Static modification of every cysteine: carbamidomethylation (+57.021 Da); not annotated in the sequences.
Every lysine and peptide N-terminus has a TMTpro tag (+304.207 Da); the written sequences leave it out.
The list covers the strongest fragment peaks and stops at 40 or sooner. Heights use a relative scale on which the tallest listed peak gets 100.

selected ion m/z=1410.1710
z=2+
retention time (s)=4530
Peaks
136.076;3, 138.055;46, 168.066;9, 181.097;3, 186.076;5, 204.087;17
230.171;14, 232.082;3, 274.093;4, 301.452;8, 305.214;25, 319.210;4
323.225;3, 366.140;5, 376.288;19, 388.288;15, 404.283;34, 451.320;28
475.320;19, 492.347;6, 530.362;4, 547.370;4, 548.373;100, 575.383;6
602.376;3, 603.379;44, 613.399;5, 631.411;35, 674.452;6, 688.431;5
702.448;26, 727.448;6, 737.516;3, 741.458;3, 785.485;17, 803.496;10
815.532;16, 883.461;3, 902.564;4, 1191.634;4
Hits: {"VAQVLSCEGEDEDEAPGT[Phospho]PK": "99%"}
PTMs: phosphorylation on T18 | Elemental formula: C103[13C]14H190N25[15N]4O46PS | Explained intensity: 69% | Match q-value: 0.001 | Source protein: DNA ligase 1 (Lig1, P37913)
Peak assignments:
305.214 intact tag
376.288 a1
404.283 b1
451.320 y1
475.320 b2
530.362 y2-H2O
548.373 y2
575.383 a3
603.379 b3
631.411 y3-H3PO4
674.452 a4
688.431 y4-H3PO4
702.448 b4
785.485 y5-H3PO4
815.532 b5
883.461 y5
902.564 b6
1191.634 b8

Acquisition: Source species: Mus musculus. Recorded for this sample: run type: fraction series; material: leukemia cells from xenograft; health: CRLF2-rearranged Ph-like B-cell acute lymphoblastic leukemia; treatment: ruxolitinib in vivo; extract: TiO2 phosphopeptide enrichment; mixed channels: ruxolitinib 0, 3, 7, 28, 56 days in two xenograft models; fraction: 17. The proteins were cleaved with trypsin. How were the spectra acquired? On Q Exactive HF, using HCD.